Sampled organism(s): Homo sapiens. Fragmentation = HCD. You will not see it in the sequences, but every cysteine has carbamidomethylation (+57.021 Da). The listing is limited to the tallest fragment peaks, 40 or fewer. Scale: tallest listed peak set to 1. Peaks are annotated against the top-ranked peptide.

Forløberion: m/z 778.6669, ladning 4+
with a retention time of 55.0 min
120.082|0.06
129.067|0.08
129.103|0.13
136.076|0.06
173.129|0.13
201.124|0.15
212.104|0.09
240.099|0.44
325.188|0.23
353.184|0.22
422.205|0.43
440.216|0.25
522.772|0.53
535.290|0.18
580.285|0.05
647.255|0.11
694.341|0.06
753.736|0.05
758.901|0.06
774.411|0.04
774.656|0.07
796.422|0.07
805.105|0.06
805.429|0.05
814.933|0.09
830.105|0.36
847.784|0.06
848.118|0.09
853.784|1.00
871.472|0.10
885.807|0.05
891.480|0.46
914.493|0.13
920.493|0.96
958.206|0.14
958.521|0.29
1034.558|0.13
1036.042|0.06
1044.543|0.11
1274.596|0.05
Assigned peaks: y6+ 647.255, y9+ +IRK 1044.543, y9++ 522.772, y10++ +D 580.285, y11+ +D 1274.596, y12++ +I 694.341, y14++ +LK 814.933, y15++ +I 871.472, y19+++ 753.736, y20+++ +Q 796.422, y21+++ +T 830.105, y22+++ +A 853.784, y23+++ +L 891.480, y24+++ +S 920.493, b2+ +[Gln->pyro-Glu]-QQ 240.099, b3+ +I 353.184, b4+ +S 440.216, b18++ 1034.558, b4-H2O+ 422.205, b5-H2O+ 535.290, a2+ 212.104, a3+ 325.188, precursor-NH3++++ 774.411, int IS-CO 173.129, int IS 201.124, precursor-NH3++++ 13C 774.656
Candidate: [Gln->pyro-Glu]-QQISLATQMVRMILKIDDIRKPGESEE
Match probability: 99%
Modifications: cyclisation to pyroglutamate on the N-terminus; Bond coverage: 14 of 26; Protein: T-complex protein 1 subunit epsilon (CCT5, P48643); Protein's organism: Homo sapiens; Precursor neutral mass: 3110.638 Da; Residues the ladder does not order: Q1-Q2, M9-M12, L14-K15, I19-K21, P22-E27